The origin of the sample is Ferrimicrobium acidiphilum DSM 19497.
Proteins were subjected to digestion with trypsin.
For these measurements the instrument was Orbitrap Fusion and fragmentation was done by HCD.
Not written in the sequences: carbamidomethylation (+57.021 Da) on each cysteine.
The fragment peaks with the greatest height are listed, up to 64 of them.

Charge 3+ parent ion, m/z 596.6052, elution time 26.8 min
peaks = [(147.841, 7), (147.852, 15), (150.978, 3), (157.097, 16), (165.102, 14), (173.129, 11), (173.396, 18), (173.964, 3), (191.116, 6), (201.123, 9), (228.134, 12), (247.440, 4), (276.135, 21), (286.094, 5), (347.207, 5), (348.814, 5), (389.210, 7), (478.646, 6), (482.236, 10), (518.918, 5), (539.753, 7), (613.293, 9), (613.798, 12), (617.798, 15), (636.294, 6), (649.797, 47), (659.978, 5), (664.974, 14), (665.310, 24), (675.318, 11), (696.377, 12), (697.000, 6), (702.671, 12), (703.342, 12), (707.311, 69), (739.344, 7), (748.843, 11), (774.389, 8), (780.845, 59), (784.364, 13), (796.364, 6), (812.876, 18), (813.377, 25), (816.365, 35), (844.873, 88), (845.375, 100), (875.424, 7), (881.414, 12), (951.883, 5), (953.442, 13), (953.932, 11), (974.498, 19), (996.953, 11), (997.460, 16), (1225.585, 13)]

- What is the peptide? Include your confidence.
  #1 VGAFDGYDADREGM(+15.99)LR [0.99]

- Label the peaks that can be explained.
  845.375 is y15(2+) iso1, 844.873 is y15(2+), 707.311 is y12(2+), 780.845 is y13(2+), 649.797 is y11(2+), 816.365 is y14(2+), 813.377 is y15-CH4SO(2+) iso1, 276.135 is internal GAF, 812.876 is y15-CH4SO(2+), 157.097 is b2, 617.798 is y11-CH4SO(2+), 784.364 is y14-CH4SO(2+), 228.134 is b3, 748.843 is y13-CH4SO(2+), 482.236 is y8(2+), 539.753 is y9(2+), 389.210 is y6(2+)

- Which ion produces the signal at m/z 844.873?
  m/z 844.873 is due to y15(2+), that is, the last 15 residues (GAFDGYDADREGMLR), charge 2+.